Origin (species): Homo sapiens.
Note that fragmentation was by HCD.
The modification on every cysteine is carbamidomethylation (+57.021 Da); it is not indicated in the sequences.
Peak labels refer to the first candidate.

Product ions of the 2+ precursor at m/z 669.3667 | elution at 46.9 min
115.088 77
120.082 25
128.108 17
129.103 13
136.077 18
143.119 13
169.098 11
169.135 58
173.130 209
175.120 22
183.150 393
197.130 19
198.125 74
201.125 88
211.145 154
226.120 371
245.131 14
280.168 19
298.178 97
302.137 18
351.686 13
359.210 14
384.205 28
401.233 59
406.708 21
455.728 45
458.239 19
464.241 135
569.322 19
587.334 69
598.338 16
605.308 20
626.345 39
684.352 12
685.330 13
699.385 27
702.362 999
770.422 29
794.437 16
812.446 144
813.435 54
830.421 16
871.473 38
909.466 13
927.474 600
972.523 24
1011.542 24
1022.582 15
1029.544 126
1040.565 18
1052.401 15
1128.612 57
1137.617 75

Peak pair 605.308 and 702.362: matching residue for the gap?
A difference of 97.054 is observed; it matches proline (P), residue mass 97.053.

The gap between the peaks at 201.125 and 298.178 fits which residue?
The gap comes to 97.053. The residue that fits is proline (P), residue mass 97.053.

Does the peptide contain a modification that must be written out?
The answer is no.

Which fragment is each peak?
y3 at 302.137, y4 at 458.239, y5 at 605.308, y6 at 702.362, y6++ at 351.686, y7 at 830.421, y8 at 927.474, y8++ at 464.241, y9 at 1040.565, y10 at 1137.617, b2 at 201.125, b3 at 298.178, y6-H2O at 684.352, y6-NH3 at 685.330, y7-H2O++ at 406.708, y8-H2O at 909.466, y8-NH3++ at 455.728, b3-H2O at 280.168, a2 at 173.130, int. PA at 169.098, int. IP-CO at 183.150, int. PQ-CO at 198.125, int. IP at 211.145, int. PQ at 226.120, int. PF at 245.131, int. PFR at 401.233, int. PFRPA at 569.322, int. PQPFR at 626.345, immonium F at 120.082

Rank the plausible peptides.
SIPIPQPFRPAD - 0.99